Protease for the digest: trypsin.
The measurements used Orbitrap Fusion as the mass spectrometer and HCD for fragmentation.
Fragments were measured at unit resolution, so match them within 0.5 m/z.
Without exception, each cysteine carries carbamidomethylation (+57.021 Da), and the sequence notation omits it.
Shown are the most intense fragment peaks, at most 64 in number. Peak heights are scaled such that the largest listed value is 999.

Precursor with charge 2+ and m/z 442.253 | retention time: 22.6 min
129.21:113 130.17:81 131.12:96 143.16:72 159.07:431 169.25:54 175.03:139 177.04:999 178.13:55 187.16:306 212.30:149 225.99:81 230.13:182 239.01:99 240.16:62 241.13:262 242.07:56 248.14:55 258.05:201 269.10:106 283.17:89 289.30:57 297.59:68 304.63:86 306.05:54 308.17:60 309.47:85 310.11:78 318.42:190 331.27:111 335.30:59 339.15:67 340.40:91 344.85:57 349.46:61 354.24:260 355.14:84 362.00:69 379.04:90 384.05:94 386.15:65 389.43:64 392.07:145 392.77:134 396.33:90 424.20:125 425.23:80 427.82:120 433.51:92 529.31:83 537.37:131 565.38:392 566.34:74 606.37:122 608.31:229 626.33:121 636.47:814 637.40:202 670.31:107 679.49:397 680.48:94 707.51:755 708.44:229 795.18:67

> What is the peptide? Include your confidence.
TRPPLAASA (very high)

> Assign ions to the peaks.
177.04 -> y2+ | 248.14 -> y3+ | 529.31 -> y6+ | 626.33 -> y7+ | 258.05 -> b2+ | 565.38 -> b5+ | 636.47 -> b6+ | 707.51 -> b7+ | 159.07 -> y2-H2O+ | 241.13 -> b2-NH3+ | 230.13 -> a2+ or y3-H2O+ | 608.31 -> y7-H2O+ or a6+ | 433.51 -> precursor-H2O++ | 566.34 -> b5+ 13C | 637.40 -> b6+ 13C | 708.44 -> b7+ 13C

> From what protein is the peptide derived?
Urease accessory protein UreG 2 (ureG2, A9W297), residues 207 to 215.

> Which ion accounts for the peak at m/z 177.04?
Ion: y2+. m/z: 177.04. Corresponds to the last 2 residues (SA), charge 1+.